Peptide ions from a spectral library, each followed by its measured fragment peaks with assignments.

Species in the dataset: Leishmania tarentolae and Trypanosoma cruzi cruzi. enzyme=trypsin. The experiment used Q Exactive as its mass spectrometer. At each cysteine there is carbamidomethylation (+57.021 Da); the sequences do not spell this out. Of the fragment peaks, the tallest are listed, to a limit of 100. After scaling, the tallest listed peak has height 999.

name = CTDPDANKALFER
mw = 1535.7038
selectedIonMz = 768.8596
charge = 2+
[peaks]
113.436: 100
133.043: 345 [a1]
171.076: 192
175.119: 437 [y1]
186.615: 125
189.068: 156
215.818: 107
217.933: 144
234.090: 310 [a2]
244.075: 278 [b2-H2O]
255.212: 102
262.086: 420 [b2]
284.124: 111 [int(PDA)]
304.161: 151 [y2]
308.361: 110
328.111: 130 [int(DPD)]
359.102: 277 [b3-H2O]
377.111: 584 [b3]
398.417: 111
451.232: 234 [y3]
533.264: 112
550.480: 108
564.315: 235 [y4]
629.964: 140
635.352: 379 [y5]
740.253: 121
763.445: 202 [y6]
872.660: 130
877.481: 193 [y7]
948.522: 350 [y8]
1063.550: 145 [y9]
1160.607: 999 [y10]
1275.618: 210 [y11]
$$$$
Estimated probability: 99%